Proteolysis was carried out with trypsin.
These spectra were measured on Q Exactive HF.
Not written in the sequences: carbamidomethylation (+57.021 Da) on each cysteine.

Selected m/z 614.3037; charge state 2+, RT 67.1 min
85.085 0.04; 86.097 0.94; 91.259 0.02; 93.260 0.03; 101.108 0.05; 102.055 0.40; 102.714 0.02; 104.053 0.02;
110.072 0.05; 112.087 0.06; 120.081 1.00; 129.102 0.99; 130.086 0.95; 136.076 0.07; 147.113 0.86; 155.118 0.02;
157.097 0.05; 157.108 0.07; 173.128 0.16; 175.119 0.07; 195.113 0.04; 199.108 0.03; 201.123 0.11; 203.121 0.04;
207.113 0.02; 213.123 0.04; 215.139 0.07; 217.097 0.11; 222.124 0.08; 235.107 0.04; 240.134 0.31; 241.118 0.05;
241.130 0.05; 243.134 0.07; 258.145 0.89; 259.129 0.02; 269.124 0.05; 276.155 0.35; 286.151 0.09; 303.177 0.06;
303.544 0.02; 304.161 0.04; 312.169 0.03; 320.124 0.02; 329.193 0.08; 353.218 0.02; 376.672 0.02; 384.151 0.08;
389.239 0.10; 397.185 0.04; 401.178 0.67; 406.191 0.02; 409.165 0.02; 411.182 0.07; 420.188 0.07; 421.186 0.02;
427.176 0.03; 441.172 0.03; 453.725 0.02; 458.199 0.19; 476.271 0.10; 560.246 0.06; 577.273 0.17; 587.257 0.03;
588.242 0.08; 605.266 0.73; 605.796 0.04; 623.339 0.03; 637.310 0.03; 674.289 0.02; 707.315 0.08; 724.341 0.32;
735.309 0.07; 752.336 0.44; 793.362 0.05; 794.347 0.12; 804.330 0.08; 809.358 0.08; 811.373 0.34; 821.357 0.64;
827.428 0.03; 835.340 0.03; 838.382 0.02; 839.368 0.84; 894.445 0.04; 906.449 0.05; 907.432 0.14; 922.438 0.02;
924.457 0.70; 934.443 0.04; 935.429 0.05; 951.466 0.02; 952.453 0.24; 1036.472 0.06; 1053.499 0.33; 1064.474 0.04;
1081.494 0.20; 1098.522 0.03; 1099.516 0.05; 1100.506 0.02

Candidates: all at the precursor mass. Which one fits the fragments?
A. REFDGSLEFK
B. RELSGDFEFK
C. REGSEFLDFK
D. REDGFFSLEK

Select D (REDGFFSLEK). Matched b and y ions per candidate: 7 for A, 4 for B, 4 for C and 16 for D.

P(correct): 99%
Peak identities: 147.113 y1, 276.155 y2, 389.239 y3, 476.271 y4, 623.339 y5, 827.428 y7, 286.151 b2, 401.178 b3, 458.199 b4, 605.266 b5, 752.336 b6, 376.672 b6 2+, 839.368 b7, 420.188 b7 2+, 952.453 b8, 1081.494 b9, 129.102 y1-H2O, 130.086 y1-NH3, 258.145 y2-H2O, 259.129 y2-NH3, 269.124 b2-NH3, 384.151 b3-NH3, 441.172 b4-NH3, 587.257 b5-H2O, 588.242 b5-NH3, 735.309 b6-NH3, 821.357 b7-H2O, 411.182 b7-H2O 2+, 934.443 b8-H2O, 935.429 b8-NH3, 1064.474 b9-NH3, 577.273 a5, 724.341 a6, 811.373 a7, 924.457 a8, 1053.499 a9, 605.796 parent-NH3 2+, 173.128 internal SL-CO, 201.123 internal SL, 207.113 internal FS-CO, 215.139 internal LE-CO, 217.097 internal FS-H2O, 235.107 internal FS, 243.134 internal LE, 320.124 internal DGF, 86.097 immonium L/I, 101.108 immonium K, 102.055 immonium E, 112.087 immonium R-NH3, 120.081 immonium F